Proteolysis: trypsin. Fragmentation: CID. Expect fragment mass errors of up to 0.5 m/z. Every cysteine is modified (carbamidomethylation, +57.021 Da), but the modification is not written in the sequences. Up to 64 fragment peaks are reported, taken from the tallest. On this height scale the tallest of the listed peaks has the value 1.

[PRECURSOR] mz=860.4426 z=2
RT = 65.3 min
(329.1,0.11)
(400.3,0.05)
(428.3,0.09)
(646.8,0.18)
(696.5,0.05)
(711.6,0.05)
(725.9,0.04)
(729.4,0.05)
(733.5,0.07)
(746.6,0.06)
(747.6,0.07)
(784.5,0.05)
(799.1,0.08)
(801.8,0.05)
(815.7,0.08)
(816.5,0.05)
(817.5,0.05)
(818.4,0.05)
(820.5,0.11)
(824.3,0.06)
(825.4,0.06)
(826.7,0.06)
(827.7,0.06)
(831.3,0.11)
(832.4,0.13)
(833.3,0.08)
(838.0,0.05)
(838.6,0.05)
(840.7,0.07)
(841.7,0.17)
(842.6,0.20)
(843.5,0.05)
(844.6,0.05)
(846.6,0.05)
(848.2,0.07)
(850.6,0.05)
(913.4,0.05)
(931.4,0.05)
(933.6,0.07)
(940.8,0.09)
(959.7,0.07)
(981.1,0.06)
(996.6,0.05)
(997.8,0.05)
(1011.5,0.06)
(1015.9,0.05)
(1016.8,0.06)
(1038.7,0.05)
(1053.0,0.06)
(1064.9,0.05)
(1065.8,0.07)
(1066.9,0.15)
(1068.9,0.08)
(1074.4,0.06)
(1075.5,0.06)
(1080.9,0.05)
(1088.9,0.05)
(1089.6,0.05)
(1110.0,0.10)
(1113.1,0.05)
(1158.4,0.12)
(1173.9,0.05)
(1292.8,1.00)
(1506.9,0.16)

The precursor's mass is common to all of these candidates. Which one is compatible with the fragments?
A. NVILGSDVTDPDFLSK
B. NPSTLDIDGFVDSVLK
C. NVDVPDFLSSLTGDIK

NVDVPDFLSSLTGDIK, listed as C.

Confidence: 99%
Peak labels: 329.1 b3+ | 400.3 a4+ | 428.3 b4+ | 646.8 y12++ | 696.5 y13++ | 733.5 y7+ | 820.5 y8+ | 933.6 y9+ | 1074.4 b10+ | 1292.8 y12+ | 1506.9 y14+